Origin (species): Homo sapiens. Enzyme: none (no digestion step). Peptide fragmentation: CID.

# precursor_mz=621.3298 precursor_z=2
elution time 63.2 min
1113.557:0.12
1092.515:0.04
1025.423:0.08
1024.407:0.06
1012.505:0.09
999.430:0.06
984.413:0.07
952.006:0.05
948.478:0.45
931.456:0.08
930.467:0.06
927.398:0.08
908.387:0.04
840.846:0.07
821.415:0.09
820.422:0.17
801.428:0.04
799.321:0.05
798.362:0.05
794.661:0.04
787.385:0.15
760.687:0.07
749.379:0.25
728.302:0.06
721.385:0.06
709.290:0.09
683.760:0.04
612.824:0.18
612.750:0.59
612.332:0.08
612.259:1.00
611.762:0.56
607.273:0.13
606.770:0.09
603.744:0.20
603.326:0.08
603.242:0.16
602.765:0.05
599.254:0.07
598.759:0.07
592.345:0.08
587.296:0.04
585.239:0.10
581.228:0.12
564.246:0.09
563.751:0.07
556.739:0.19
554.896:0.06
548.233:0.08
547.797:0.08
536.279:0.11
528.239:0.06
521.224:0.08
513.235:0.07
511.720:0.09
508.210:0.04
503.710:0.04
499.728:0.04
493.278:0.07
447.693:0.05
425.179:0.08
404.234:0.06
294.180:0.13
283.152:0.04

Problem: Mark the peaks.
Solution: 294.18 y2 | 493.28 y4 | 592.35 y5 | 612.33 parent-H2O^2 | 612.82 parent-NH3^2 | 721.39 y6 | 749.38 b6 | 820.42 b7 | 930.47 b8-H2O | 931.46 b8-NH3 | 948.48 b8 | 1012.51 y8 | 1113.56 y9

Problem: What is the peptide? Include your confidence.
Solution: {"KTYQEVAQKF": "confident, 99%"}

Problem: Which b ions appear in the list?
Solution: b6, b7 and b8.

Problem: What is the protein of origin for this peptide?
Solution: Adenosine deaminase 2 (ADA2, Q9NZK5), residues 267 to 276.

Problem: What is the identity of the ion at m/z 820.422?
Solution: m/z 820.422 is due to b7, that is, the first 7 residues (KTYQEVA), charge 1+.

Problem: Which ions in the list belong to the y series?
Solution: y2, y4, y5, y6, y8 and y9.